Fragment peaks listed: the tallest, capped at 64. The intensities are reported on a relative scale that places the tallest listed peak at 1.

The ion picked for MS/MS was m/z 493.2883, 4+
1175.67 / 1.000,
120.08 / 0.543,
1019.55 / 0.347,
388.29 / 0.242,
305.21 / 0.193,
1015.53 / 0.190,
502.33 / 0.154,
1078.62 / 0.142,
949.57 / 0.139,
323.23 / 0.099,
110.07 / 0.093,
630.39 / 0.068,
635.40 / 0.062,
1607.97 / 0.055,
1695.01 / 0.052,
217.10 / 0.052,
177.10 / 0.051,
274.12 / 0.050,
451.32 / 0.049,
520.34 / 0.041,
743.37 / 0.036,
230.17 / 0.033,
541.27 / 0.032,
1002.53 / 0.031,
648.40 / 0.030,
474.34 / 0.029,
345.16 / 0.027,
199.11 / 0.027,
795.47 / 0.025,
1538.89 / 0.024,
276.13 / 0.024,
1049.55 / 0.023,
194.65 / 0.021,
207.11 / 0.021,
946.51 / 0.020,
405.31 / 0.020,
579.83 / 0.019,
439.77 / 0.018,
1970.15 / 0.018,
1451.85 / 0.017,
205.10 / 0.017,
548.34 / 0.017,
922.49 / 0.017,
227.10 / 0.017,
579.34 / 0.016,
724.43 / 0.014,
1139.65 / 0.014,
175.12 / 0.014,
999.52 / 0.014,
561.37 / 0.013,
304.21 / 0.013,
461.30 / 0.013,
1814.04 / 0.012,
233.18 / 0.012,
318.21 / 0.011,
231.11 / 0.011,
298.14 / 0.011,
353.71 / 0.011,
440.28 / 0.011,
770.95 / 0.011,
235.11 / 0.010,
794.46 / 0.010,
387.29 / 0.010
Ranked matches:
  AGFSK(tmtpro)PEASRPSK(tmtpro), almost certain, 99%
Molecular formula: C75[13C]14H146N20[15N]4O25; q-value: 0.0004; Species: Rattus norvegicus; Precursor neutral mass: 1969.124 Da; Order not shown by the fragments: A1-F3, S9-R10, P11-S12
Fragment assignments:
m/z 120.08: Imm-F
m/z 177.10: internal-GF-CO
m/z 199.11: internal-PE-CO
m/z 205.10: internal-GF
m/z 207.11: internal-FS-CO
m/z 217.10: internal-FS-H2O
m/z 227.10: internal-PE
m/z 235.11: internal-FS
m/z 276.13: b(3)
m/z 298.14: internal-PEA
m/z 305.21: intact tag
m/z 318.21: y(3)++
m/z 345.16: b(4)-H2O
m/z 439.77: y(5)++
m/z 451.32: y(1)
m/z 520.34: y(2)-H2O
m/z 541.27: internal-PEASR
m/z 579.34: y(8)-H2O++
m/z 579.83: y(8)-NH3++
m/z 635.40: y(3)
m/z 724.43: internal-GFSK(tmtpro)
m/z 795.47: b(5)
m/z 949.57: y(6)
m/z 1078.62: y(7)
m/z 1175.67: y(8)
m/z 1607.97: y(9)
m/z 1695.01: y(10)

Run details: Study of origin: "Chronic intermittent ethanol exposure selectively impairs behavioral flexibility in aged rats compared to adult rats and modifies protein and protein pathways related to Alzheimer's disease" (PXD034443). The material is from Rattus norvegicus. Conditions of this sample: material: hippocampus; time: young adult (8 weeks old at start); tmt mix: ethanol gavage and water gavage rats; fraction: 6. The digesting enzyme was trypsin. Measured on Q Exactive HF.